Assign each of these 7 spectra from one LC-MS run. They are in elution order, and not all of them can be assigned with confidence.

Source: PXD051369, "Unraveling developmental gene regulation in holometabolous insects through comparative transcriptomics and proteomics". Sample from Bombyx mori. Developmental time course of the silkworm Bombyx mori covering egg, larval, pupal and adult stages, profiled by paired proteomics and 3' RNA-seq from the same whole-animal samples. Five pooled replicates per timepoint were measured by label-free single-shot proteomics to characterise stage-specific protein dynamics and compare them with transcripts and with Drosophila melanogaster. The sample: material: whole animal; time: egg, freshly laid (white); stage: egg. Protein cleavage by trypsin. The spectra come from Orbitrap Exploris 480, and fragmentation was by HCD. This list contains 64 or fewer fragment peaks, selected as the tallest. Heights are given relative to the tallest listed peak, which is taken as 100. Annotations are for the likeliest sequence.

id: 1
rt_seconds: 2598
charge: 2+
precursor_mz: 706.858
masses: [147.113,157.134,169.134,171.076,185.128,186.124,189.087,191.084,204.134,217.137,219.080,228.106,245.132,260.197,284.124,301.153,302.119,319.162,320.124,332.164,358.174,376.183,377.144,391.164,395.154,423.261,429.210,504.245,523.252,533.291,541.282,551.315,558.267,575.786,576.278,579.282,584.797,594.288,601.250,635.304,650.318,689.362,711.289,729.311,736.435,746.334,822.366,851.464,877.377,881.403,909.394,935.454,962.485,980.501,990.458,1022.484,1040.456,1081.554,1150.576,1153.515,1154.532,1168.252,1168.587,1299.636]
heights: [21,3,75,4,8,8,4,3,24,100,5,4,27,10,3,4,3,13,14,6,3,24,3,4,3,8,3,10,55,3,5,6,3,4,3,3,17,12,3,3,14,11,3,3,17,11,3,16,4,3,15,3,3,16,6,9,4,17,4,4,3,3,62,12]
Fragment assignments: y1 = 147.11, y2 = 260.20, y3 = 423.26, y4 = 551.32, y5 = 736.44, y6 = 851.46, y7 = 980.50, y8 = 1081.55, y8++ = 541.28, y9 = 1168.59, y9++ = 584.80, y10 = 1299.64, y10++ = 650.32, b2 = 245.13, b3 = 332.16, b8 = 990.46, b9 = 1153.52, y9-H2O = 1150.58, y9-H2O++ = 575.79, y9-NH3++ = 576.28, a2 = 217.14, internal ST-H2O = 171.08, internal ST = 189.09, internal MS-CO = 191.08, internal MS = 219.08, internal DK[Carbamidomethyl] = 301.15, internal DK[Carbamidomethyl]Q = 429.21
Assignment: IMSTEDK[Carbamidomethyl]QYLK, probability 75%

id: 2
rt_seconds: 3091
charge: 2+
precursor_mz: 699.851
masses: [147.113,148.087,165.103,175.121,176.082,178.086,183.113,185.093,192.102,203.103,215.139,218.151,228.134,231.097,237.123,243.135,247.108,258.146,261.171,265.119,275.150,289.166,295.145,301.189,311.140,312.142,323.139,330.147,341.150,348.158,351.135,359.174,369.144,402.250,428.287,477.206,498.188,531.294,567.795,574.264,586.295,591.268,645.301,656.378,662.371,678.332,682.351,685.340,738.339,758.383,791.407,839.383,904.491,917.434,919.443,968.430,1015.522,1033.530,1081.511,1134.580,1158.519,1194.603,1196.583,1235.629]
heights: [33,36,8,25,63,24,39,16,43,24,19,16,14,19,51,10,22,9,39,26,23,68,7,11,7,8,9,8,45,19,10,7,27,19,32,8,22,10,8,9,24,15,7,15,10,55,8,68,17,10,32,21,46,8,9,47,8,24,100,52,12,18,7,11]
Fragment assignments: y1 = 147.11, y2 = 218.15, y4 = 428.29, y7 = 791.41, y8 = 904.49, y9 = 1033.53, y10 = 1134.58, y10++ = 567.80, y11 = 1235.63, b2 = 265.12, y9-H2O = 1015.52, b2-H2O = 247.11, b3-H2O = 348.16, a2 = 237.12
Assignment: YTTELEN[Ammonia-loss]HPLAK, probability 70%

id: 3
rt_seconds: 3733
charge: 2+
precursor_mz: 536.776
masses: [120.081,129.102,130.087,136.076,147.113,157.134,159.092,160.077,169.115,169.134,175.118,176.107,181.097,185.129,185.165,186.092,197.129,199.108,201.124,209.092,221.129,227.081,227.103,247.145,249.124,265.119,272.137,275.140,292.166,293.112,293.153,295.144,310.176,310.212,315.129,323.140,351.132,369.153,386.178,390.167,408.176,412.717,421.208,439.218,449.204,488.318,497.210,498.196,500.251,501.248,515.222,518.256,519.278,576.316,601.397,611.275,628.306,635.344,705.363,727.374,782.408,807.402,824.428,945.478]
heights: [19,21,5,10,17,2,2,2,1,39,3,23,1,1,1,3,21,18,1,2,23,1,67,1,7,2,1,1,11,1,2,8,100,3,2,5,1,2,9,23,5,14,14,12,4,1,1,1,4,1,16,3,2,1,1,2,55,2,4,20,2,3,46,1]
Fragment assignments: y1 = 175.12, y2 = 272.14, y3 = 386.18, y4 = 515.22, y5 = 628.31, y6 = 727.37, y7 = 824.43, y7++ = 412.72, b2 = 249.12, y3-NH3 = 369.15, y4-H2O = 497.21, y4-NH3 = 498.20, y5-NH3 = 611.28, y7-NH3 = 807.40, a2 = 221.13, internal PVL = 310.21, immonium F = 120.08
Assignment: FTPVLENN[Ammonia-loss]R, probability 40%; alternatively FTPVLEN[Ammonia-loss]NR, probability 30%
The peaks do not settle the modification site.

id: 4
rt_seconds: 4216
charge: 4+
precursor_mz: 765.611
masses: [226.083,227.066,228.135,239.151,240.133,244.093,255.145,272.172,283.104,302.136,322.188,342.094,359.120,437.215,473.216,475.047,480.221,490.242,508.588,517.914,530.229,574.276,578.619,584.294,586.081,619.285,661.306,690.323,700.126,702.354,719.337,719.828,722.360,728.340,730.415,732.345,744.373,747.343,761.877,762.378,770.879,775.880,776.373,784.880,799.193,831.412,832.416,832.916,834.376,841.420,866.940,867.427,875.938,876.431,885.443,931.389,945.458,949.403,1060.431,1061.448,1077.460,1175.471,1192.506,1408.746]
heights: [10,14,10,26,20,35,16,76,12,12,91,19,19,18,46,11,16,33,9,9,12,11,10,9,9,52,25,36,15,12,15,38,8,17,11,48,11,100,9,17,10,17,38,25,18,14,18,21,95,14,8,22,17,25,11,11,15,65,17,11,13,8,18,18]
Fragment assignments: y2 = 272.17, y3 = 490.24, y4 = 619.29, y5 = 690.32, y6 = 747.34, y7 = 834.38, y8 = 949.40, y9 = 1077.46, b12++ = 728.34, b13++ = 784.88, b14++ = 841.42, y2-NH3 = 255.15, y3-NH3 = 473.22, y8-H2O = 931.39, y9-NH3 = 1060.43, y9-H2O++ = 530.23, y10-NH3 = 1175.47, b2-H2O = 239.15, b2-NH3 = 240.13, b6-NH3 = 702.35, b12-H2O++ = 719.34, b12-NH3++ = 719.83, b13-H2O++ = 775.88, b13-NH3++ = 776.37, b14-H2O++ = 832.42, b14-NH3++ = 832.92, b15-H2O++ = 875.94, b15-NH3++ = 876.43, internal DQ = 244.09, internal SVD = 302.14, internal DQD = 359.12
Assignment: QKAEVYSHVHM[Oxidation]ELISVDQDSGAEW[Dioxidation]PR, probability 30%

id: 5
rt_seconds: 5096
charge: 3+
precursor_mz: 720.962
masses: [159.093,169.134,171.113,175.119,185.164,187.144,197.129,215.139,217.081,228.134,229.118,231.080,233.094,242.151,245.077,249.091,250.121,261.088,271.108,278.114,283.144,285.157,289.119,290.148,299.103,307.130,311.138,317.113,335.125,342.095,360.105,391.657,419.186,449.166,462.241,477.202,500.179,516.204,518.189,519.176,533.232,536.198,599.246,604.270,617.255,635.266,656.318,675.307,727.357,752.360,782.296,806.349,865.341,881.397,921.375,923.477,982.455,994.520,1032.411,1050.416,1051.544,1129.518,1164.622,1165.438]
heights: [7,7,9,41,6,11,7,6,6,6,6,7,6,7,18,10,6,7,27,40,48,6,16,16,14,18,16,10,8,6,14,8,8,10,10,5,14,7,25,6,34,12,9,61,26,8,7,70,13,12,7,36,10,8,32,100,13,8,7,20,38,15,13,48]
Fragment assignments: y1 = 175.12, y2 = 290.15, y3 = 419.19, y4 = 533.23, y5 = 604.27, y6 = 675.31, y7 = 806.35, y8 = 921.38, y9 = 1050.42, y10 = 1165.44, b2 = 335.13, b3 = 449.17, b4 = 536.20, b5 = 635.27, b6 = 782.30, y4-NH3 = 516.20, y9-H2O = 1032.41, b2-H2O = 317.11, b4-H2O = 518.19, b4-NH3 = 519.18, b5-H2O = 617.26, b7-H2O = 865.34, a2 = 307.13, internal TL-CO = 187.14, internal TL-H2O = 197.13, internal TL = 215.14, internal DE-CO = 217.08, internal LD = 229.12, internal M[Oxidation]T-H2O = 231.08, internal DE = 245.08, internal M[Oxidation]T = 249.09, internal YN-CO = 250.12, internal YN = 278.11, internal DED-H2O = 342.10, internal DED = 360.11, internal M[Oxidation]TLD = 477.20
Assignment: [Acetyl]-EYNSVM[Oxidation]TLDEDMAANEDR, probability 85%
Calculated monoisotopic mass: 2159.8623 Da
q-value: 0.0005

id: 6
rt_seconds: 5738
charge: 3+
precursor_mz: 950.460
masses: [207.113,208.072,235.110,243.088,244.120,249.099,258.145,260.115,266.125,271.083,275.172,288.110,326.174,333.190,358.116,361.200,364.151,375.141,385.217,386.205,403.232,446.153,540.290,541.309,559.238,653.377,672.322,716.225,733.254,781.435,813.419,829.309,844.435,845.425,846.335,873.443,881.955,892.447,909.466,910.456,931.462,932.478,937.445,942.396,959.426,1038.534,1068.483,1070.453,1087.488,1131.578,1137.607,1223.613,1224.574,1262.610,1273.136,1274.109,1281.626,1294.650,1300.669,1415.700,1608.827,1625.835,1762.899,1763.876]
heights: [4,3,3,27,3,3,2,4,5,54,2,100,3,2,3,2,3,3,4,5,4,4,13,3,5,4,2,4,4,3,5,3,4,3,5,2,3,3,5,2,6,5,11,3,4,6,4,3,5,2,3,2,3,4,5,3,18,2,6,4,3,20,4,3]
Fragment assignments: none
Assignment: none found

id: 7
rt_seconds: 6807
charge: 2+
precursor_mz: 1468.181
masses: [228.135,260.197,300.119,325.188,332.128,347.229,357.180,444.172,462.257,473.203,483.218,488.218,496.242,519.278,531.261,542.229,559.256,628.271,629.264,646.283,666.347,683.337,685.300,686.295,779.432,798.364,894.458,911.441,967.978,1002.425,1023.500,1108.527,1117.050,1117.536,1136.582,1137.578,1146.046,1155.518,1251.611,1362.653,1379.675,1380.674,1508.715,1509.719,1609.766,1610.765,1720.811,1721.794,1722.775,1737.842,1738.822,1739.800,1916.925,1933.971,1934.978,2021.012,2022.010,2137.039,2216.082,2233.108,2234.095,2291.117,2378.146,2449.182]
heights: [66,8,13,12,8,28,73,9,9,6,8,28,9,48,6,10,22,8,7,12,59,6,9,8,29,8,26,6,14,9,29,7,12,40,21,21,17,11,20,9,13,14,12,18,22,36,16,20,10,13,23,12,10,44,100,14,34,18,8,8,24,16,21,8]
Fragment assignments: y2 = 260.20, y3 = 347.23, y4 = 462.26, y5 = 519.28, y6 = 666.35, y7 = 779.43, y8 = 894.46, y9 = 1023.50, y10 = 1136.58, y11 = 1251.61, y12 = 1379.68, y13 = 1508.72, y14 = 1609.77, b2 = 228.14, b3 = 357.18, b4 = 488.22, b5 = 559.26, b6 = 646.28, b10 = 1002.43, y12-NH3 = 1362.65, y15-NH3 = 1720.81, y17-NH3 = 1916.93, y20-NH3++ = 1108.53, b5-NH3 = 542.23, b6-H2O = 628.27, b6-NH3 = 629.26, b7-H2O = 685.30, a5 = 531.26, internal PN[Deamidated]S = 300.12, internal PVQ = 325.19, internal EMA = 332.13, internal PN[Deamidated]SPV = 496.24, internal PVQTEQ = 683.34, y10 isotope = 1137.58, y12 isotope = 1380.67, y13 isotope = 1509.72, y14 isotope = 1610.77
Assignment: NIEMASGPN[Deamidated]SPVQTEQDIEDIFGDSLK, probability 90%
Calculated monoisotopic mass: 2934.3441 Da
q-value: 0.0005